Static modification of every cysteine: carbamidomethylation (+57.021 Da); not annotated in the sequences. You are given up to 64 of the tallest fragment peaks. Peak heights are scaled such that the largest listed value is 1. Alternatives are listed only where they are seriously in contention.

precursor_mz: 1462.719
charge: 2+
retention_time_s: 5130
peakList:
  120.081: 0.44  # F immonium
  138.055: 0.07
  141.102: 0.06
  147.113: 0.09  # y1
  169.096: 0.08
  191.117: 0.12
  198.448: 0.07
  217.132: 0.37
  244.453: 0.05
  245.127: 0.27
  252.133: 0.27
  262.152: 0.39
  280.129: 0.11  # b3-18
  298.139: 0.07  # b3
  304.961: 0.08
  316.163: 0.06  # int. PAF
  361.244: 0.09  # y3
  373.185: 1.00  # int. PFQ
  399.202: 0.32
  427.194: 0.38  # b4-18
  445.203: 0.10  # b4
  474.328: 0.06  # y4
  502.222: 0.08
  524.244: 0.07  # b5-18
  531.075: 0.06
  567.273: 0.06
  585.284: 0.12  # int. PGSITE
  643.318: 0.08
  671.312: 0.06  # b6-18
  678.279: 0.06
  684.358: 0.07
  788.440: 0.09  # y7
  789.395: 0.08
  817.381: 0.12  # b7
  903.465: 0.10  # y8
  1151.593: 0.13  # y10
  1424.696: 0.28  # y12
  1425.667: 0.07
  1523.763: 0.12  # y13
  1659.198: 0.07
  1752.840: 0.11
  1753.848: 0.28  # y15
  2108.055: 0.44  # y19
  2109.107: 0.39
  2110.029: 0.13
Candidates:
1. EPAFPFQPGSITEVCITFDQADLTIK, probability 0.90
Modified residues: only the fixed ones
Elemental formula: C133H202N30O42S
Monoisotopic mass: 2923.4314 Da
Backbone bonds with an ion: 12 of 25
Protein: Galectin-1 (Lgals1, P16045)
Location: 75-100
Species: Mus musculus
Neutral mass: 2923.423 Da
Residues the ladder does not order: E1-A3, P5-Q7, P8-I11, T12-E13, C15-I16, T17-F18, Q20-D22, T24-I25

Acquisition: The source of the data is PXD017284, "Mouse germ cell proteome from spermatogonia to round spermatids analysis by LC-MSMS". The origin of the sample is Mus musculus. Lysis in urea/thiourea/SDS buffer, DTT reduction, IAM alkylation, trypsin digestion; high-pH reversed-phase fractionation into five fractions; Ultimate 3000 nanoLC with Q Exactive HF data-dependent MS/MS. Sample conditions: material: male germ cells; fraction: fraction 3. The digest was prepared with trypsin. The instrument was Q Exactive HF, and the fragmentation method was HCD.